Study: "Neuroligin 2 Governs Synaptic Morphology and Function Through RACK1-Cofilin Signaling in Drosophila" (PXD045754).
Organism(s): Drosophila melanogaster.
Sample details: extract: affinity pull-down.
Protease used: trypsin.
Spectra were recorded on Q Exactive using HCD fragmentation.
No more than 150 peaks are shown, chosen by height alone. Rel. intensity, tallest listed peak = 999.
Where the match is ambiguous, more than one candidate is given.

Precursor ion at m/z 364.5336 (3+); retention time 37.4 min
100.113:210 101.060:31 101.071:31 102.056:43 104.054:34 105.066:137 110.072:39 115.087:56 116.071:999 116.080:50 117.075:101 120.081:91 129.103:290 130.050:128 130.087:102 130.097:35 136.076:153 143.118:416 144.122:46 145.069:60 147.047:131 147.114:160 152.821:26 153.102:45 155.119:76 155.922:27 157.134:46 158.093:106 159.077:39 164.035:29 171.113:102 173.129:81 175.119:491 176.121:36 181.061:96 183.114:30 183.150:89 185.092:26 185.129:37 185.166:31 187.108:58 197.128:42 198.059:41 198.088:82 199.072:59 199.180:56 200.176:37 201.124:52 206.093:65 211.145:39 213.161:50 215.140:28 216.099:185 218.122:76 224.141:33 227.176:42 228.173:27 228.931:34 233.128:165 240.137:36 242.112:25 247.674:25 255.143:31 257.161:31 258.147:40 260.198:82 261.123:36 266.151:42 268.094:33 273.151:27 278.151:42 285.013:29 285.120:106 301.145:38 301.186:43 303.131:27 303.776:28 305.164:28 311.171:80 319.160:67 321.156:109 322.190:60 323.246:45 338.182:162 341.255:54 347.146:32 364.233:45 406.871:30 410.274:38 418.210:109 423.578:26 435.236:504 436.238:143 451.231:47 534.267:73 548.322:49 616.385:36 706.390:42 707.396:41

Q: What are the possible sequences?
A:
  GISQSALPYR (high, 99%)

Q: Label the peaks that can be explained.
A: 435.24 (y3) | 175.12 (y1) | 143.12 (a2) | 338.18 (y2) | 136.08 (immonium Y) | 436.24 (y3 M+1) | 418.21 (y3-NH3) | 321.16 (y2-NH3) | 158.09 (y1-NH3) | 285.12 (SQS-H2O internal) | 171.11 (b2) | 218.12 (y3++) | 548.32 (y4) | 144.12 (a2 M+1) | 153.10 (b2-H2O) | 706.39 (y6) | 266.15 (y4-NH3++) | 258.15 (b3) | 240.14 (b3-H2O) | 176.12 (y1 M+1) | 101.07 (immonium Q) | 303.13 (SQS internal)

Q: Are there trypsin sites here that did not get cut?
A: No.